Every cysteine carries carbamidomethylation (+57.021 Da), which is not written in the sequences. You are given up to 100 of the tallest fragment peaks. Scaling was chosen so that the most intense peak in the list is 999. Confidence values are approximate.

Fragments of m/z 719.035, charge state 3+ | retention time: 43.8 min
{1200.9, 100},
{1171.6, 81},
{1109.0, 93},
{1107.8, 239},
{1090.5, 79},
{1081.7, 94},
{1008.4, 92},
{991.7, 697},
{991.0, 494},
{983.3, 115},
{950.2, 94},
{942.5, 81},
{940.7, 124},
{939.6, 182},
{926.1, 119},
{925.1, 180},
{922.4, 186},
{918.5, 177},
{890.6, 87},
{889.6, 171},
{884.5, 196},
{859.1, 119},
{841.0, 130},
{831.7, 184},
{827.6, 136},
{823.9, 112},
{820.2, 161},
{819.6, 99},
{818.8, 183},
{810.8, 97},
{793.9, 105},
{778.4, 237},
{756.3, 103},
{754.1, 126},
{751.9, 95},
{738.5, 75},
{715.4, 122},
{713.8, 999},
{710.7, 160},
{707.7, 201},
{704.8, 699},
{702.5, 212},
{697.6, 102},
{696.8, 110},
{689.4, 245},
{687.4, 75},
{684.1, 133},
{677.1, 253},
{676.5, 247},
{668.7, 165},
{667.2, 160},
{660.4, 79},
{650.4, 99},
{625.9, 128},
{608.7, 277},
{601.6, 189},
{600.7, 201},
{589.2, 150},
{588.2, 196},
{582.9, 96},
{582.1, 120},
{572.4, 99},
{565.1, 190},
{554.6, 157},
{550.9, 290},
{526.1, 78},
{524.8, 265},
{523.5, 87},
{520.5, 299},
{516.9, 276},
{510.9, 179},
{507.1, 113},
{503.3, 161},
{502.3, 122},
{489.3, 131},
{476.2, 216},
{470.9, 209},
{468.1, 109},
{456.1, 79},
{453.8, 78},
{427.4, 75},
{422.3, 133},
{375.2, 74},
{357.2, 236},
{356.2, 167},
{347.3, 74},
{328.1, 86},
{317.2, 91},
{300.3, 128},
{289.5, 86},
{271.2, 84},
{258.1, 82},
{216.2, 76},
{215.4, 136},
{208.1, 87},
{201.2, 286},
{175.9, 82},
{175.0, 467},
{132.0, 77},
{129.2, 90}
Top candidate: TRFDEERNPAPIQPLTDR
Estimated probability: 99%
Chemical formula: C92H147N29O31
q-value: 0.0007
Observed mass: 2154.083 Da
Residues the ladder does not order: T1-D4, R7-N8, P9-A10, P11-D17
Assigned peaks:
704.8  b12-H2O++
991.0  b17++
175.0  y1
520.5  b4
689.4  y12++
1107.8  y10
778.4  b6
818.8  y14++
939.6  y8
503.3  b4-NH3 or y13+++
554.6  y10++
754.1  y13++
940.7  y8 M+1
502.3  b4-H2O

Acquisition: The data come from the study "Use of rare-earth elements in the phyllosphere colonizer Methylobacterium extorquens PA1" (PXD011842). Sample source (organism): Methylorubrum extorquens PA1. Sample conditions: strain: PA1; material: bacterial cells. Proteins were proteolysed with trypsin. MS2 spectra: HCD, acquired on Orbitrap Fusion. Fragments were measured at unit resolution, so match them within 0.5 m/z.